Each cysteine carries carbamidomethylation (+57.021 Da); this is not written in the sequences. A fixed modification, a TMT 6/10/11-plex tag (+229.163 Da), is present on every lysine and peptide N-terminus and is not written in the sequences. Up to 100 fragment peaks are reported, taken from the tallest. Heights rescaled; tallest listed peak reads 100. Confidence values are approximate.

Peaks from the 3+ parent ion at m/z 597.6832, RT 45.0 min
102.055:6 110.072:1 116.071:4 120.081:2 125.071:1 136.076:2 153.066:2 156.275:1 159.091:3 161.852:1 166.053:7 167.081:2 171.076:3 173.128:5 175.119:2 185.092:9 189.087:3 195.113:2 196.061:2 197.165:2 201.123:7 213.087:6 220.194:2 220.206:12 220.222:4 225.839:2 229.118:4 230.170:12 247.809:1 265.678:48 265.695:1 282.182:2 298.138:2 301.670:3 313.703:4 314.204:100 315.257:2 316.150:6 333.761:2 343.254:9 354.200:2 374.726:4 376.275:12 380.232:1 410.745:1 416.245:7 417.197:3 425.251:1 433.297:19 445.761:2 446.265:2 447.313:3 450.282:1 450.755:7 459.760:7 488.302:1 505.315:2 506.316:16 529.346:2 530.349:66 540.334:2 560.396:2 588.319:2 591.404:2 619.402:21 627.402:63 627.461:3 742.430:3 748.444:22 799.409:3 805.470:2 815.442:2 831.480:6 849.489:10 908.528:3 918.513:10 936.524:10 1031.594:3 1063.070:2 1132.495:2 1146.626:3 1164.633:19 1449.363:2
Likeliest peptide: LYIETSLDPPGK
Confidence in the match: very high
Mods: only the fixed ones
Calculated mass: 1790.0231 Da
Matched intensity: 80%
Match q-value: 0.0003
Observed mass: 1790.028 Da
Stretches of unproven order: none
Fragment ions:
376.275,y1
433.297,y2
530.349,y3
265.678,y3^2
627.402,y4
314.204,y4^2
742.430,y5
343.254,b1
506.316,b2
619.402,b3
748.444,b4
849.489,b5
936.524,b6
1164.633,b8
488.302,b2-18
831.480,b5-18
918.513,b6-18
1031.594,b7-18
1146.626,b8-18
315.257,a1
591.404,a3
908.528,a6
171.076,int TS-18
173.128,int SL-28
185.092,int DP-28
189.087,int TS
195.113,int PP
201.123,int SL
213.087,int DP
229.118,int LD
298.138,int SLD-18
316.150,int SLD
417.197,int TSLD
102.055,imm. E
136.076,imm. Y
230.170,intact tag

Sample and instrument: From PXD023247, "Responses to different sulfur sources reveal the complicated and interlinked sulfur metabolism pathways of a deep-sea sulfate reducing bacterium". The biological material was derived from Oceanidesulfovibrio marinus. The sample was digested using trypsin. Acquisition: HCD on Q Exactive Plus.